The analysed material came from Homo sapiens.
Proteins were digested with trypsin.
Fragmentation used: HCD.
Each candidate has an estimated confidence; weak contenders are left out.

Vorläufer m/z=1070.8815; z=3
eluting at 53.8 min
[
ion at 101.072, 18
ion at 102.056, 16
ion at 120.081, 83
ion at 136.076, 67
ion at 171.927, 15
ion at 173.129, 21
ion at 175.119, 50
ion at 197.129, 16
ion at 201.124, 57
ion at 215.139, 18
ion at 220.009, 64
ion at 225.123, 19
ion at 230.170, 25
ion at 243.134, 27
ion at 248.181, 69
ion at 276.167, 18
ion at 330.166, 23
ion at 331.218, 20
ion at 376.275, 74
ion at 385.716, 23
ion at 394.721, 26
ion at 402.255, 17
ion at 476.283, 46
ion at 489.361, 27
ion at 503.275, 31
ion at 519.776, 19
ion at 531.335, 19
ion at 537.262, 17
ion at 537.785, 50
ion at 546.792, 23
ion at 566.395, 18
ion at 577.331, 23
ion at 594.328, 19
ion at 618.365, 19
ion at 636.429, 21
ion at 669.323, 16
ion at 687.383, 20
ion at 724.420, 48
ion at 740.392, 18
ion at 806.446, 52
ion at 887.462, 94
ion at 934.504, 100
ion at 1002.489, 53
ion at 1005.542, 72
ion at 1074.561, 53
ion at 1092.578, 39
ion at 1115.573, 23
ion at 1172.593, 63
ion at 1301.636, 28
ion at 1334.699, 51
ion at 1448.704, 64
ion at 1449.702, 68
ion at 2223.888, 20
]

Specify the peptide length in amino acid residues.
Residue count: 27.

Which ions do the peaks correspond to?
[(101.072, "imm Q"), (102.056, "imm E"), (120.081, "imm F"), (136.076, "imm Y"), (173.129, "LS-CO internal"), (175.119, "y(1)"), (197.129, "IT-H2O internal"), (201.124, "LS internal"), (215.139, "IT internal"), (225.123, "LE-H2O internal"), (230.170, "cleaved tag"), (243.134, "LE internal"), (276.167, "y(2)"), (330.166, "SLE internal"), (331.218, "b(1)"), (476.283, "y(4)"), (531.335, "b(3)"), (577.331, "y(5)"), (618.365, "b(4)"), (687.383, "b(5)-H2O"), (740.392, "y(6)"), (806.446, "b(6)"), (887.462, "y(7)"), (934.504, "b(7)"), (1002.489, "y(8)"), (1005.542, "b(8)"), (1074.561, "b(9)-H2O"), (1092.578, "b(9)"), (1115.573, "y(9)"), (1172.593, "y(10)"), (1301.636, "y(11)"), (1334.699, "b(11)"), (1448.704, "y(12)"), (1449.702, "y(12) iso1")]

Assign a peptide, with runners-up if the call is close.
(tmt)-TLSSSTQASLEIDSLFEGIDFYTSITR
Certainty: 99%
Runners-up: none in contention

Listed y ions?
y1, y2, y4, y5, y6, y7, y8, y9, y10, y11 and y12.

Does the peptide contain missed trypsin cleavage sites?
No.

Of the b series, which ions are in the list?
b1, b3, b4, b6, b7, b8, b9 and b11.

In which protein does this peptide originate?
Heat shock 70 kDa protein 1A (HSPA1A, P0DMV8), residues 273 to 299.